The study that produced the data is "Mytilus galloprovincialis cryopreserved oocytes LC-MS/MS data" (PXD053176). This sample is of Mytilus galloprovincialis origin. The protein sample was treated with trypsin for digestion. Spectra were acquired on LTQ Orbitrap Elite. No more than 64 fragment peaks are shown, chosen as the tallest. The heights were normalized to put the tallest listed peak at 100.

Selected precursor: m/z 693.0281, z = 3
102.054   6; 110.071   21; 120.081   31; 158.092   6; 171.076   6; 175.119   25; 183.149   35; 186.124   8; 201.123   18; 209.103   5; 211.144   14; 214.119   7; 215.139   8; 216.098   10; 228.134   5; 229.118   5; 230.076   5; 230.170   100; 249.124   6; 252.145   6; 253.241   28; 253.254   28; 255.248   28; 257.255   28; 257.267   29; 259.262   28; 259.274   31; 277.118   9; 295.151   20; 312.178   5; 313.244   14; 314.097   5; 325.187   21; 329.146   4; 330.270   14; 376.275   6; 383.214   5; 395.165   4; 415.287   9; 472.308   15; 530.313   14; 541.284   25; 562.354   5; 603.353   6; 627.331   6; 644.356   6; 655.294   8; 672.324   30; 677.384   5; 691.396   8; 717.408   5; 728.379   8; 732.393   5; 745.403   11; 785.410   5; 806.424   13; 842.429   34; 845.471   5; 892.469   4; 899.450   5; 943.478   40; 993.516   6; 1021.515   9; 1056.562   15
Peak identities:
- y1, 175.119
- y2, 312.178
- y3, 383.214
- y5, 541.284
- y6, 672.324
- y7, 785.410
- y8, 842.429
- y9, 943.478
- y10, 1056.562
- y13++, 845.471
- b2, 216.098
- b5, 745.403
- b6, 892.469
- b7, 1021.515
- y1-NH3, 158.092
- y2-NH3, 295.151
- y6-NH3, 655.294
- b3-NH3, 314.097
- b5-NH3, 728.379
- a5, 717.408
- a7, 993.516
- internal DGK[+229.1629], 530.313
- internal GK[+229.1629]F, 562.354
- internal NDGK[+229.1629], 644.356
- internal DGK[+229.1629]F, 677.384
- internal GK[+229.1629]FE, 691.396
- imm. E, 102.054
- imm. H, 110.071
- imm. F, 120.081
- tag ion, 230.170
Possible sequences: {"TNDGK[+229.1629]FEITGIMGTAHR": 0.99}
Modifications: a TMT 6/10/11-plex tag on K5; Error: -0.0 ppm; Intensity explained: 51%; Bonds covered: 13 of 16; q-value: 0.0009; Neutral mass: 2076.062 Da